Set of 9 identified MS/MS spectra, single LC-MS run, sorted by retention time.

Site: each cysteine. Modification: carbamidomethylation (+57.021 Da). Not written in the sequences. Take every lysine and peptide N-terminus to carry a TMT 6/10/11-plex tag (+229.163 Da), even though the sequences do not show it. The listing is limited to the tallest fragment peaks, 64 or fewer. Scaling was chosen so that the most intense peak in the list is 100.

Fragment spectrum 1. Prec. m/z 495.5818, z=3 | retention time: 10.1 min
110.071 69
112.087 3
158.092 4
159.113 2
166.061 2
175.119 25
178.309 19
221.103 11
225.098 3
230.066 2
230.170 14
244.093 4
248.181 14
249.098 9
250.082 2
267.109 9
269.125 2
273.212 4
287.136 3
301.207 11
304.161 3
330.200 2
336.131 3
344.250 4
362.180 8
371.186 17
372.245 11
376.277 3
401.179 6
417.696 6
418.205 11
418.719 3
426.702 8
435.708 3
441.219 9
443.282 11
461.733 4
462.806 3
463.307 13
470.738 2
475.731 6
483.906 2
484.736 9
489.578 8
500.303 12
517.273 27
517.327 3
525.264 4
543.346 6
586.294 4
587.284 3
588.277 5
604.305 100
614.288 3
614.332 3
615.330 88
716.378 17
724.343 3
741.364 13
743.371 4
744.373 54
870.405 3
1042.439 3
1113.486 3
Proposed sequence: AAAGDEHSVNER
Match confidence: confident
Competing matches: none found
PTMs: only the fixed ones
Monoisotopic mass: 1483.7218 Da
Intensity explained: 83%
Bond coverage: 11 of 11
Fragment ions: 110.07 [immonium H], 112.09 [immonium R-NH3], 158.09 [y1-NH3], 175.12 [y1], 225.10 [HS internal], 230.17 [intact tag], 244.09 [NE internal], 249.10 [EH-H2O internal], 267.11 [EH internal], 273.21 [a1], 287.14 [y2-NH3], 301.21 [b1], 304.16 [y2], 344.25 [a2], 362.18 [y6-H2O(2+)], 371.19 [y6(2+)], 372.25 [b2], 401.18 [y3-NH3], 418.21 [y3], 426.70 [y7-H2O(2+)], 435.71 [y7(2+)], 441.22 [b7(2+)], 443.28 [b3], 475.73 [b8-H2O(2+)], 484.74 [b8(2+)], 489.58 [p-H2O(3+)], 500.30 [b4], 517.27 [y4], 525.26 [b9-H2O(2+)], 586.29 [y5-H2O], 587.28 [y5-NH3], 604.31 [y5], 615.33 [b5], 716.38 [a6], 724.34 [y6-NH3], 741.36 [y6], 744.37 [b6], 870.41 [y7], 1113.49 [y10]

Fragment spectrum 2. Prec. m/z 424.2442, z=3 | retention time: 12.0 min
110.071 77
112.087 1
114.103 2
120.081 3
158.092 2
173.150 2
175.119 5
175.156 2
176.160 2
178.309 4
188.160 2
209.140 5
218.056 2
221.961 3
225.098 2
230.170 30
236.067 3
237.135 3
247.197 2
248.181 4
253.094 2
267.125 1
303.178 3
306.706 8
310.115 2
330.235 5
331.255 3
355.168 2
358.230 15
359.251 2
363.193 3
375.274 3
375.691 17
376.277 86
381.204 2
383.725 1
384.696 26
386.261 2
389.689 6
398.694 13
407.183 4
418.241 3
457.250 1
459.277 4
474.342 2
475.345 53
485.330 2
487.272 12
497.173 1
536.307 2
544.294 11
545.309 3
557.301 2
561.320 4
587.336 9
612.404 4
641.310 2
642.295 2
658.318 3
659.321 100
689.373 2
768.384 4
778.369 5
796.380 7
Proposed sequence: QEGDHVK
Match confidence: confident
Competing matches: none found
PTMs: only the fixed ones
Monoisotopic mass: 1269.7083 Da
Intensity explained: 78%
Bond coverage: 6 of 6
Fragment ions: 110.07 [immonium H], 209.14 [HV-CO internal], 225.10 [DH-CO internal], 230.17 [intact tag], 237.14 [HV internal], 253.09 [DH internal], 306.71 [y3(2+)], 310.12 [GDH internal], 330.24 [a1], 358.23 [b1], 359.25 [y1-NH3], 376.28 [y1], 383.73 [y5-H2O(2+)], 389.69 [b5-H2O(2+)], 398.69 [b5(2+)], 418.24 [p-H2O(3+)], 457.25 [y6(2+)], 459.28 [a2], 475.35 [y2], 487.27 [b2], 544.29 [b3], 612.40 [y3], 641.31 [b4-H2O], 642.30 [b4-NH3], 659.32 [b4], 768.38 [a5], 778.37 [b5-H2O], 796.38 [b5]

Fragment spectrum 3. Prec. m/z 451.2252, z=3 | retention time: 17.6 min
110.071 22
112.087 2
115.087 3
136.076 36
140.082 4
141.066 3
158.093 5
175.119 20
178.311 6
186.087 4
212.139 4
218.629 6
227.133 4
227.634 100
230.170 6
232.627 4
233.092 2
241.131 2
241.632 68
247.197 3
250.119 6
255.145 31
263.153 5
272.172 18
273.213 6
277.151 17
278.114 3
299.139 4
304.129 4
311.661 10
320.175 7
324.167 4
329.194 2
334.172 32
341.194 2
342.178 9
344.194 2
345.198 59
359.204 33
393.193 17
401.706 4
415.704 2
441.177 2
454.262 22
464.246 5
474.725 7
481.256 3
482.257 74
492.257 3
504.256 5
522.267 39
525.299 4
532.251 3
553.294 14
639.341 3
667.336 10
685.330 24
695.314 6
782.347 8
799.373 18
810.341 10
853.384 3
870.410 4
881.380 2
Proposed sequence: DHANYYSPR
Match confidence: confident
Competing matches: none found
PTMs: only the fixed ones
Monoisotopic mass: 1350.6520 Da
Intensity explained: 72%
Bond coverage: 8 of 8
Fragment ions: 110.07 [immonium H], 112.09 [immonium R-NH3], 136.08 [immonium Y], 158.09 [y1-NH3], 175.12 [y1], 186.09 [AN internal], 230.17 [intact tag], 232.63 [b2-H2O(2+)], 241.63 [b2(2+)], 250.12 [NY-CO internal], 255.15 [y2-NH3], 272.17 [y2], 277.15 [b3(2+)], 278.11 [NY internal], 334.17 [b4(2+)], 341.19 [y3-H2O], 342.18 [y3-NH3], 345.20 [b1], 359.20 [y3], 415.70 [b5(2+)], 441.18 [NYY internal], 454.26 [a2], 464.25 [b2-H2O], 482.26 [b2], 504.26 [y4-H2O], 522.27 [y4], 525.30 [a3], 553.29 [b3], 639.34 [a4], 667.34 [b4], 685.33 [y5], 782.35 [y6-NH3], 799.37 [y6], 853.38 [y7-NH3], 870.41 [y7]

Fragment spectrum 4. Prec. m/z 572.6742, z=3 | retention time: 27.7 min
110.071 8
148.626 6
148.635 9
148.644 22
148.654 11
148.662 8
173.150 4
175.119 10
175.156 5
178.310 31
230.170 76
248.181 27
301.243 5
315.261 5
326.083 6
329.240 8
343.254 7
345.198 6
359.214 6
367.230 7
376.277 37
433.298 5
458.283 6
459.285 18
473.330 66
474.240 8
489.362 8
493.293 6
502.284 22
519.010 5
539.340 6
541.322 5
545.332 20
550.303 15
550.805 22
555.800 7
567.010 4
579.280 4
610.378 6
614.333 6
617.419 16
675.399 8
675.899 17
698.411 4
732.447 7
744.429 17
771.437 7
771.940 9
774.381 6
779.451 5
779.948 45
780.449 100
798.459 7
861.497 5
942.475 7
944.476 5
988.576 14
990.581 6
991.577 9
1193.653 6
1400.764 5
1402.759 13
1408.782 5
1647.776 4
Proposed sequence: HMKEDQLK
Match confidence: probable
Competing matches: none found
PTMs: only the fixed ones
Monoisotopic mass: 1715.0009 Da
Intensity explained: 22%
Bond coverage: 6 of 7
Fragment ions: 110.07 [immonium H], 230.17 [intact tag], 367.23 [b1], 376.28 [y1], 489.36 [y2], 550.30 [b5(2+)], 614.33 [b6(2+)], 617.42 [y3], 675.40 [y7(2+)], 732.45 [y4], 861.50 [y5]

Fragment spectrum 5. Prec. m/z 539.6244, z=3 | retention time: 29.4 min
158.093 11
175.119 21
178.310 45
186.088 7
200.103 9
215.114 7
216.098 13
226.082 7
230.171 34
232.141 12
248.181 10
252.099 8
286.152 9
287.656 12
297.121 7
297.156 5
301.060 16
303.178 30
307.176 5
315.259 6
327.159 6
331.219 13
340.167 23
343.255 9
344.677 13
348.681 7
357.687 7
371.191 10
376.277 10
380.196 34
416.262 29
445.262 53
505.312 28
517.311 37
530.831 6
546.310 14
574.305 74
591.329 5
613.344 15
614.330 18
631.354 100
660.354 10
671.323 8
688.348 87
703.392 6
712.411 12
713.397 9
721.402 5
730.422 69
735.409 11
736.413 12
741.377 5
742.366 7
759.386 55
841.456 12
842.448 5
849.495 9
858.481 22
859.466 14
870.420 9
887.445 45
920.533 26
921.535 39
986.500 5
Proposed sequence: TNENAQVNTLAGR
Match confidence: confident
Competing matches: none found
PTMs: only the fixed ones
Monoisotopic mass: 1615.8481 Da
Intensity explained: 67%
Bond coverage: 12 of 12
Fragment ions: 158.09 [y1-NH3], 175.12 [y1], 186.09 [NA internal], 200.10 [AQ internal], 215.11 [y2-NH3], 216.10 [NT internal], 230.17 [intact tag], 232.14 [y2], 286.15 [y3-NH3], 303.18 [y3], 307.18 [y6-H2O(2+)], 331.22 [b1], 416.26 [y4], 445.26 [b2], 517.31 [y5], 546.31 [a3], 574.31 [b3], 613.34 [y6-H2O], 614.33 [y6-NH3], 631.35 [y6], 660.35 [a4], 671.32 [b4-NH3], 688.35 [b4], 712.41 [y7-H2O], 713.40 [y7-NH3], 730.42 [y7], 741.38 [b5-H2O], 759.39 [b5], 841.46 [y8-NH3], 858.48 [y8], 870.42 [b6-NH3], 887.45 [b6]

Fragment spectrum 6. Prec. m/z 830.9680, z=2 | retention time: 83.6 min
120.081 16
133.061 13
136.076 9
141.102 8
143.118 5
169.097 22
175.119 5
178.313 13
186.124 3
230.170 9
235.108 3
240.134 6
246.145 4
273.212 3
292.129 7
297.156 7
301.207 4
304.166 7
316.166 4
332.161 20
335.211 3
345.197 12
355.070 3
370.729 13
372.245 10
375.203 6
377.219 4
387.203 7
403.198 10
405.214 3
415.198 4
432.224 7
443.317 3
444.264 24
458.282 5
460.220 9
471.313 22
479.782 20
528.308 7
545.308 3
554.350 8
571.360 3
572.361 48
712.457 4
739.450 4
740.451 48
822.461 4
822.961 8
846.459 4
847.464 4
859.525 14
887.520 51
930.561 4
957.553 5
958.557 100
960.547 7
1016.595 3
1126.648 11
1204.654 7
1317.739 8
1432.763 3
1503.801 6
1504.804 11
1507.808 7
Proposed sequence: DLGMTVLVSQVNR
Match confidence: probable
Competing matches: none found
PTMs: only the fixed ones
Monoisotopic mass: 1659.9181 Da
Intensity explained: 7%
Bond coverage: 4 of 12
Fragment ions: 175.12 [y1], 230.17 [intact tag], 345.20 [b1], 458.28 [b2], 822.46 [p-NH3(2+)], 822.96 [p-NH3(2+)+i], 846.46 [b6], 847.46 [b6+i]

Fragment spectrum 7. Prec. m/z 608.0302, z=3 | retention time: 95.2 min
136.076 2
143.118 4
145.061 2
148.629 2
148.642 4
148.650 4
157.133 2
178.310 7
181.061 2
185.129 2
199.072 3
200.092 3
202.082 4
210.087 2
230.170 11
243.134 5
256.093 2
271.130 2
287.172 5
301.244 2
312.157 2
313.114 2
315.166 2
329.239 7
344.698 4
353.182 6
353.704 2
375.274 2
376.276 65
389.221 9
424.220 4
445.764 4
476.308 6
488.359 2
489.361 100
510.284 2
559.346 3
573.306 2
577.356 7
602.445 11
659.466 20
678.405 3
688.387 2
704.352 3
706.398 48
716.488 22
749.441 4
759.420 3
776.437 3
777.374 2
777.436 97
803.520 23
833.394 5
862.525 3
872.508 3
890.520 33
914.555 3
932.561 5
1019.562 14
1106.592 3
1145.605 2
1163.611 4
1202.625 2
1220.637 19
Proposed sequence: VFTEALESGGIIK
Match confidence: confident
Competing matches: none found
PTMs: only the fixed ones
Monoisotopic mass: 1821.0653 Da
Intensity explained: 85%
Bond coverage: 12 of 12
Fragment ions: 145.06 [SG internal], 157.13 [AL-CO internal], 185.13 [AL internal], 202.08 [SGG internal], 230.17 [intact tag], 243.13 [LE internal], 301.24 [a1], 315.17 [SGGI internal], 329.24 [b1], 376.28 [y1], 476.31 [b2], 489.36 [y2], 559.35 [b3-H2O], 577.36 [b3], 602.45 [y3], 659.47 [y4], 678.41 [a4], 688.39 [b4-H2O], 706.40 [b4], 716.49 [y5], 749.44 [a5], 759.42 [b5-H2O], 777.44 [b5], 803.52 [y6], 862.53 [a6], 872.51 [b6-H2O], 890.52 [b6], 914.56 [y7-H2O], 932.56 [y7], 1019.56 [b7], 1106.59 [b8], 1145.61 [b9-H2O], 1163.61 [b9], 1202.63 [b10-H2O], 1220.64 [b10]

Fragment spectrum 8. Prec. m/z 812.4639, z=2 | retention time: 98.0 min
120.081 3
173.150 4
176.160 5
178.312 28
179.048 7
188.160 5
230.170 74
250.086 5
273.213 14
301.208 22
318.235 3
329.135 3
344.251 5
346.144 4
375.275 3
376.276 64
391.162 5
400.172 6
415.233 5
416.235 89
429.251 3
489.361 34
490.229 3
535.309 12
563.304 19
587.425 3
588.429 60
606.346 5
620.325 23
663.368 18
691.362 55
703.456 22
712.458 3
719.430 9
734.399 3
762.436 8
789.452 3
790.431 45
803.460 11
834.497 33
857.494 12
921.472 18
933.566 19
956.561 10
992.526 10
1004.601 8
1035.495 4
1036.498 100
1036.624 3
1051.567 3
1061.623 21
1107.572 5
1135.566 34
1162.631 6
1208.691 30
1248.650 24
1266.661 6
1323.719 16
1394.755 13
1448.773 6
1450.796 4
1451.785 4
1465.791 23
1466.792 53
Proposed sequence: ADFGAVMDVLK
Match confidence: confident
Competing matches: none found
PTMs: only the fixed ones
Monoisotopic mass: 1622.9108 Da
Intensity explained: 77%
Bond coverage: 10 of 10
Fragment ions: 120.08 [immonium F], 230.17 [intact tag], 273.21 [a1], 301.21 [b1], 346.14 [VMD internal], 376.28 [y1], 391.16 [DFGA internal], 416.24 [b2], 489.36 [y2], 535.31 [a3], 563.30 [b3], 588.43 [y3], 620.33 [b4], 663.37 [a5], 691.36 [b5], 703.46 [y4], 762.44 [a6], 790.43 [b6], 803.46 [p-H2O(2+)], 834.50 [y5], 921.47 [b7], 933.57 [y6], 1004.60 [y7], 1036.50 [b8], 1061.62 [y8], 1107.57 [a9], 1135.57 [b9], 1208.69 [y9], 1248.65 [b10], 1323.72 [y10]

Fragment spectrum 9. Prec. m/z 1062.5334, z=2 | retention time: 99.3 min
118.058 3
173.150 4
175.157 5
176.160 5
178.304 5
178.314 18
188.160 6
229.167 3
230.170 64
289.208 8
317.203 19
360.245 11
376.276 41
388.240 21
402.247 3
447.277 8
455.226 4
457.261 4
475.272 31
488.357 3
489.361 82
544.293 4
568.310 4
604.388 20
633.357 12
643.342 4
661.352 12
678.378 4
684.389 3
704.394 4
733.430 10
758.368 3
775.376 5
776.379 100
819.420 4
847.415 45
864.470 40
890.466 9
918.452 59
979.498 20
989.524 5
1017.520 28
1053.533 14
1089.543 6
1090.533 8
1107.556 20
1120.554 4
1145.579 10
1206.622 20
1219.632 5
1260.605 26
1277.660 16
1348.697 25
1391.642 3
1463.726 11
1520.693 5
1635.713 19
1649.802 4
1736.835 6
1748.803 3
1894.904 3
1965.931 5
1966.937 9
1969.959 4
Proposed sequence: SASWDAAVQDMEDLK
Match confidence: probable
Competing matches: none found
PTMs: only the fixed ones
Monoisotopic mass: 2123.0611 Da
Intensity explained: 87%
Bond coverage: 14 of 14
Fragment ions: 230.17 [intact tag], 289.21 [a1], 317.20 [b1], 360.25 [a2], 376.28 [y1], 388.24 [b2], 447.28 [a3], 457.26 [b3-H2O], 475.27 [b3], 489.36 [y2], 604.39 [y3], 633.36 [a4], 643.34 [b4-H2O], 661.35 [b4], 733.43 [y4], 758.37 [b5-H2O], 776.38 [b5], 819.42 [a6], 847.42 [b6], 864.47 [y5], 918.45 [b7], 979.50 [y6], 989.52 [a8], 1017.52 [b8], 1053.53 [p-H2O(2+)], 1089.54 [y7-H2O], 1090.53 [y7-NH3], 1107.56 [y7], 1145.58 [b9], 1206.62 [y8], 1260.61 [b10], 1277.66 [y9], 1348.70 [y10], 1391.64 [b11], 1463.73 [y11], 1520.69 [b12], 1635.71 [b13], 1649.80 [y12], 1736.84 [y13], 1748.80 [b14]

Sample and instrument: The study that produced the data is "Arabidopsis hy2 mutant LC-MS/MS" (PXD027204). The analysed material came from Arabidopsis thaliana. Experimental condition: strain: Col-4; material: seedlings; genotype: wild type; medium: half-strength Murashige and Skoog, 1% sucrose, agar; fraction: 5. Digestion protease: trypsin. Peptides were fragmented with HCD and the spectra were recorded on Orbitrap Fusion Lumos.